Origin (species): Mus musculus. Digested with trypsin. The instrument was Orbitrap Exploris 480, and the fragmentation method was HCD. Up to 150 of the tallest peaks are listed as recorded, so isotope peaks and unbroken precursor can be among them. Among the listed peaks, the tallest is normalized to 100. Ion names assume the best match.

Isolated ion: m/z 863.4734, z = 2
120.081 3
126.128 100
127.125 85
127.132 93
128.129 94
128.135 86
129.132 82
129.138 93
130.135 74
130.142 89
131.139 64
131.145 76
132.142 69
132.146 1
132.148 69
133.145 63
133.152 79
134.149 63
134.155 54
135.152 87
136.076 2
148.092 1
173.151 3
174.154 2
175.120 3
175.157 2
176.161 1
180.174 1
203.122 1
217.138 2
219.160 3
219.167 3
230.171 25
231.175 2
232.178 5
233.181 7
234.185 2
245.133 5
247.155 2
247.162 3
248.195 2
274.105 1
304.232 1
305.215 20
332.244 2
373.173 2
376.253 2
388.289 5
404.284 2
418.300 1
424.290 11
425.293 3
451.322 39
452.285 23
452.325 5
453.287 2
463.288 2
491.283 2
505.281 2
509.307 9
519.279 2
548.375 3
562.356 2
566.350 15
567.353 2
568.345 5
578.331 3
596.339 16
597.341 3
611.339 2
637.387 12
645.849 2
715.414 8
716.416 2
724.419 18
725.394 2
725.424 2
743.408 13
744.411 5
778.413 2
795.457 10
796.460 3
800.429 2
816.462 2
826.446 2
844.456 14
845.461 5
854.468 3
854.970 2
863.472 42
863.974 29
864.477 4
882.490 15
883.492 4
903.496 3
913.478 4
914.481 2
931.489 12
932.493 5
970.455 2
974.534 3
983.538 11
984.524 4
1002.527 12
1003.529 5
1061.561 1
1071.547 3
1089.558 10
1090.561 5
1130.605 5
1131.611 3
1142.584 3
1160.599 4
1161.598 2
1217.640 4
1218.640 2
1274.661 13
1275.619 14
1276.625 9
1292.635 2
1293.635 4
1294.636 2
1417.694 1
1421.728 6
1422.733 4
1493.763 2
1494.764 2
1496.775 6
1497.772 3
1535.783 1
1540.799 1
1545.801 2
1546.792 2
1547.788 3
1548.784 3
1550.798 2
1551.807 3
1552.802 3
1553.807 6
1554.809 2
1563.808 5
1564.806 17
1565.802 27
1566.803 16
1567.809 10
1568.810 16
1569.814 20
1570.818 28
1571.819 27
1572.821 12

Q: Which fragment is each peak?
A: {"120.081": "F immonium", "126.128": "tag reporter", "127.125": "tag reporter", "127.132": "tag reporter", "128.129": "tag reporter", "128.135": "tag reporter", "129.132": "tag reporter", "129.138": "tag reporter", "130.135": "tag reporter", "130.142": "tag reporter", "131.139": "tag reporter", "131.145": "tag reporter", "132.142": "tag reporter", "132.146": "tag reporter", "132.148": "tag reporter", "133.145": "tag reporter", "133.152": "tag reporter", "134.149": "tag reporter", "134.155": "tag reporter", "135.152": "tag reporter", "274.105": "internal-SAD", "305.215": "intact tag", "424.290": "a1", "425.293": "a1 isotope", "451.322": "y1", "452.285": "b1", "452.325": "y1 isotope", "453.287": "b1 isotope", "509.307": "b2", "566.350": "y2", "567.353": "y2 isotope", "568.345": "a3", "578.331": "b3-H2O", "596.339": "b3", "597.341": "b3 isotope", "637.387": "y3", "715.414": "a4", "716.416": "a4 isotope", "724.419": "y4", "725.394": "b4-H2O", "725.424": "y4 isotope", "743.408": "b4", "744.411": "b4 isotope", "795.457": "y5", "796.460": "y5 isotope", "816.462": "a5", "826.446": "b5-H2O", "844.456": "b5", "845.461": "b5 isotope", "854.468": "prec-H2O++", "854.970": "prec-H2O++ isotope", "863.472": "prec++", "863.974": "prec++ isotope", "864.477": "prec++ 2nd isotope", "882.490": "y6", "883.492": "y6 isotope", "903.496": "a6", "913.478": "b6-H2O", "914.481": "b6-H2O isotope", "931.489": "b6", "932.493": "b6 isotope", "974.534": "a7", "983.538": "y7", "984.524": "b7-H2O", "1002.527": "b7", "1003.529": "b7 isotope", "1061.561": "a8", "1071.547": "b8-H2O", "1089.558": "b8", "1090.561": "b8 isotope", "1130.605": "y8", "1131.611": "y8 isotope", "1142.584": "b9-H2O", "1160.599": "b9", "1161.598": "b9 isotope", "1217.640": "y9", "1218.640": "y9 isotope", "1274.661": "y10", "1275.619": "b10", "1276.625": "b10 isotope"}

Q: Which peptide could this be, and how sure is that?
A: [TMTpro]-FGSFTSASADK[TMTpro] - firm, 99%

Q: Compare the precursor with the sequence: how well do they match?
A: The m/z calculates to 863.4688, so the error is +5.3 ppm.

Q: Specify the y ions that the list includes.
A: y1, y2, y3, y4, y5, y6, y7, y8, y9 and y10.

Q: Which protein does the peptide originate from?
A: Anaphase-promoting complex subunit 4 (Anapc4, Q91W96), residues 620 to 630.